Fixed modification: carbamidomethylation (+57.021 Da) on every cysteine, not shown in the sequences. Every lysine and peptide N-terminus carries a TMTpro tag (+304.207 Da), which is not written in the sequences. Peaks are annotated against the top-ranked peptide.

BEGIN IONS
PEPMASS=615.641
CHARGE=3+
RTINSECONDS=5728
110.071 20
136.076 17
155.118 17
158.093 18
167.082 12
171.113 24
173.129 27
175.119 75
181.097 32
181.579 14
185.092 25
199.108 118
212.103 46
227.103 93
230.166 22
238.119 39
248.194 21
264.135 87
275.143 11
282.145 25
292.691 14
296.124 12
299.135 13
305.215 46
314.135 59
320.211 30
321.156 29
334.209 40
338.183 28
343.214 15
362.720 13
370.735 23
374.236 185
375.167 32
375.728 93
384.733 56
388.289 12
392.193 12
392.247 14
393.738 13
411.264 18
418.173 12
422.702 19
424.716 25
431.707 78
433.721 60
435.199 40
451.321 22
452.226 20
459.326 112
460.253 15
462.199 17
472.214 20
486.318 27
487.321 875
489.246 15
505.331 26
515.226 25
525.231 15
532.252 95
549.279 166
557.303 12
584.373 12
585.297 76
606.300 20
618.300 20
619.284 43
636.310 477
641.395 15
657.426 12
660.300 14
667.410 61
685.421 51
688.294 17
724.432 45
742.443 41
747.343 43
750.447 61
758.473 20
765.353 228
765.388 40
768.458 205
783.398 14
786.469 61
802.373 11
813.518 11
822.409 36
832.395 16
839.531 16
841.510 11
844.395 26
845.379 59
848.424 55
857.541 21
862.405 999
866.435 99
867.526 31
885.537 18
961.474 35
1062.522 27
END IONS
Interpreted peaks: 862.405 [y7] | 487.321 [b2-H3PO4] | 636.310 [y5] | 765.353 [y6] | 549.279 [y4] | 199.108 [internal-PT] | 866.435 [b5-H2O] | 532.252 [y4-NH3] | 227.103 [internal-PE] | 431.707 [y7++] | 585.297 [b2] | 175.119 [y1] | 786.469 [b5-H3PO4] | 314.135 [internal-PES] | 845.379 [y7-NH3] | 685.421 [b4-H3PO4] | 305.215 [whole tag] | 212.103 [internal-PN] | 747.343 [y6-H2O] | 619.284 [y5-NH3] | 435.199 [y3-NH3] | 765.388 [b4-H2O] | 961.474 [y8] | 181.097 [internal-PT-H2O] | 375.167 [internal-PNY] | 321.156 [y2-NH3] | 338.183 [y2] | 1062.522 [y9] | 844.395 [y7-H2O] | 185.092 [internal-SP] | 171.113 [internal-PT-CO] | 452.226 [y3] | 472.214 [b1] | 618.300 [y5-H2O] | 422.702 [y7-H2O++] | 158.093 [y1-NH3] | 885.537 [b6-H3PO4] | 688.294 [internal-PESPNY] | 462.199 [internal-SPNY] | 136.076 [imm. Y] | 525.231 [internal-PESPN] | 783.398 [b4] | 299.135 [internal-SPN] | 167.082 [internal-SP-H2O] | 584.373 [b3-H3PO4] | 557.303 [a2] | 296.124 [internal-PES-H2O] | 275.143 [y4++]
Proposed peptide: S(+79.97)LPTTVPESPNYR (99%)
Modifications: phosphorylation on S1 | Chemical formula: C72[13C]7H127N18[15N]2O28P | Intensity explained: 70% | Cleavages seen: 11 of 12 | Taxon: Homo sapiens | Neutral mass: 1843.901 Da | Residues the ladder does not order: P3-T4

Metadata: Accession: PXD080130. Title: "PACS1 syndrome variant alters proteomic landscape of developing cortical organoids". Sample origin: Homo sapiens. Conditions of this sample: material: cortical organoids. The digesting enzyme was trypsin. MS2 spectra: HCD, acquired on Orbitrap Fusion Lumos.